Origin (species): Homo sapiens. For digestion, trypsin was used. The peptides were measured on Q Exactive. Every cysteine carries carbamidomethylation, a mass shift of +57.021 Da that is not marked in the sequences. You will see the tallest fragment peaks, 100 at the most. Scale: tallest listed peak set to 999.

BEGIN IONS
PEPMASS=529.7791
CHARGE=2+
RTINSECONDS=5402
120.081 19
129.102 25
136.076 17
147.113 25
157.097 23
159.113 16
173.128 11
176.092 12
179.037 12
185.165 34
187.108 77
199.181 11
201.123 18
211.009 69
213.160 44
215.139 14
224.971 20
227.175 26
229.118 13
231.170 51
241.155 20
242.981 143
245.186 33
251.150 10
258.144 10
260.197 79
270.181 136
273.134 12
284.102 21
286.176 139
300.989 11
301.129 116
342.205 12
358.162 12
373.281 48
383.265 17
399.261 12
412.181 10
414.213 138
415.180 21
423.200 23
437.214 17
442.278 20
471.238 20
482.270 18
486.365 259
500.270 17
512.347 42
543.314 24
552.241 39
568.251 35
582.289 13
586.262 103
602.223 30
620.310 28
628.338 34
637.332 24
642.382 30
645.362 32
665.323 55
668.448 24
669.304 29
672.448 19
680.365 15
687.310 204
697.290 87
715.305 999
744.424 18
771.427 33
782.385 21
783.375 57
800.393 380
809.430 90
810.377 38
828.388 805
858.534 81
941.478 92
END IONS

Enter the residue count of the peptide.
9 residues in total.

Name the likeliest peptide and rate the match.
1. YHIGDEILV: 99%

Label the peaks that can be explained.
136.076: imm Y
199.181: int IL-CO
213.160: y(2)-H2O
227.175: int IL
231.170: y(2)
251.150: int HI
273.134: a(2)
301.129: b(2)
358.162: int DEI
414.213: b(3)
415.180: int IGDE
423.200: int HIGD
471.238: b(4)
568.251: b(5)-H2O
586.262: b(5)
687.310: a(6)
697.290: b(6)-H2O
715.305: b(6)
800.393: a(7)
810.377: b(7)-H2O
828.388: b(7)
941.478: b(8)

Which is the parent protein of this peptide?
Transforming growth factor-beta-induced protein ig-h3 (TGFBI, Q15582), residues 571 to 579.

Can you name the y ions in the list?
y2.

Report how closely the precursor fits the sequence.
Calculated m/z: 529.7795; error: -0.7 ppm.

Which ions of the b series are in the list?
b2, b3, b4, b5, b6, b7 and b8.